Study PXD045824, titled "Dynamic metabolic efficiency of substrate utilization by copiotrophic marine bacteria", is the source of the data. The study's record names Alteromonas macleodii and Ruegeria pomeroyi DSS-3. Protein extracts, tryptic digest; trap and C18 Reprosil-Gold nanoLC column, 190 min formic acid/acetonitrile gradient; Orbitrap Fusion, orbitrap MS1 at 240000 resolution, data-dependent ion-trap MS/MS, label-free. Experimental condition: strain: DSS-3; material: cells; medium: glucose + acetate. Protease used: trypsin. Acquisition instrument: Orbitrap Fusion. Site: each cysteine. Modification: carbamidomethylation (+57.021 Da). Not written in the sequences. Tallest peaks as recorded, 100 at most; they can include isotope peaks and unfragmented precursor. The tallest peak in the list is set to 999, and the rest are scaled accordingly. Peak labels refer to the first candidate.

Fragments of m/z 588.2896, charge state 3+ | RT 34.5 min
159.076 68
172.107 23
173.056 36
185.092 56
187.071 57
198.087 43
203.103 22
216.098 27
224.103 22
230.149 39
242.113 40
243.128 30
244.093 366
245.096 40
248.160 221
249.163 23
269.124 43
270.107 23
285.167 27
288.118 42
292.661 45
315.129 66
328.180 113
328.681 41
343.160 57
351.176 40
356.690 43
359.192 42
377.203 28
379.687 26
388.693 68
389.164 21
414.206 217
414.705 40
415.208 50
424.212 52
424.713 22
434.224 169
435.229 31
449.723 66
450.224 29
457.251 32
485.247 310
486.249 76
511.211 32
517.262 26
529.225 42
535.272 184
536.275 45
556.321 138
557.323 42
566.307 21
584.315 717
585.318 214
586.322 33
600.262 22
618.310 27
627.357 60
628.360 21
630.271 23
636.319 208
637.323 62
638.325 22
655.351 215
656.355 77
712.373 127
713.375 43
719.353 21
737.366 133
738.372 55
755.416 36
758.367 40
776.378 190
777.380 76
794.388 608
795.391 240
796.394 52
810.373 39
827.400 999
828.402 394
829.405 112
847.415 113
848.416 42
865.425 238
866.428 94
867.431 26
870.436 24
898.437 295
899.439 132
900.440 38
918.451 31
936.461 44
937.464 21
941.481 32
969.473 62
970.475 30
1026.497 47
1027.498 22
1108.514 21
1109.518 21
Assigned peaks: b8 at 827.400, b5 at 584.315, y8 at 794.388, b8+i at 828.402, AGD internal at 244.093, b4 at 485.247, b9 at 898.437, y8+i at 795.391, y9 at 865.425, y2 at 248.160, b3 at 414.206, b6 at 655.351, b5+i at 585.318, y6 at 636.319, y8-18 at 776.378, y5 at 535.272, y4 at 434.224, a5 at 556.321, y7 at 737.366, b9+i at 899.439, b7 at 712.373, y9-18 at 847.415, b6(2+) at 328.180, b8+2i at 829.405, y9+i at 866.428, b6+i at 656.355, y8-18+i at 777.380, b4+i at 486.249, y8-18(2+) at 388.693, GT internal at 159.076, AGDA internal at 315.129, b9(2+) at 449.723, y6+i at 637.323, b10 at 969.473, a6 at 627.357, VAGD internal at 343.160, DA internal at 187.071, TT-18 internal at 185.092, y7+i at 738.372, y8+2i at 796.394, y9-18(2+) at 424.212, b3+i at 415.208, b11 at 1026.497, b5(2+) at 292.661, y5+i at 536.275, y10 at 936.461, b7(2+) at 356.690, b7+i at 713.375, y3-18 at 359.192, TGE internal at 288.118, y9-18+i at 848.416, a5+i at 557.323, b6(2+)+i at 328.681, AGD internal+i at 245.096, y2-18 at 230.149, b8-17 at 810.373, b9+2i at 900.440, GD internal at 173.056, b5+2i at 586.322, a4 at 457.251, a10 at 941.481, y4+i at 435.229, y10-18 at 918.451, b10+i at 970.475, b4(2+) at 243.128, b9(2+)+i at 450.224, y3 at 377.203, y6-18 at 618.310, b2 at 285.167, y9+2i at 867.431, y5-18 at 517.262, a9 at 870.436, y2+i at 249.163, TGE-18 internal at 270.107, b11+i at 1027.498, TT internal at 203.103, y6+2i at 638.325, y9-18(2+)+i at 424.713, y7-18 at 719.353, TTGE internal at 389.164, b5-18 at 566.307, y12 at 1108.514, a6+i at 628.360, y12+i at 1109.518, y10+i at 937.464
Putative IDs:
- RQEAVAGDAAGTTTGETK	0.99
Matched intensity: 95%
Bond coverage: 15 of 17
Protein: DNA-binding response regulator ChvI (chvI, Q5LVJ1)
Neutral mass: 1761.847 Da
Order not fixed by the main ion series: R1-Q2, T17-K18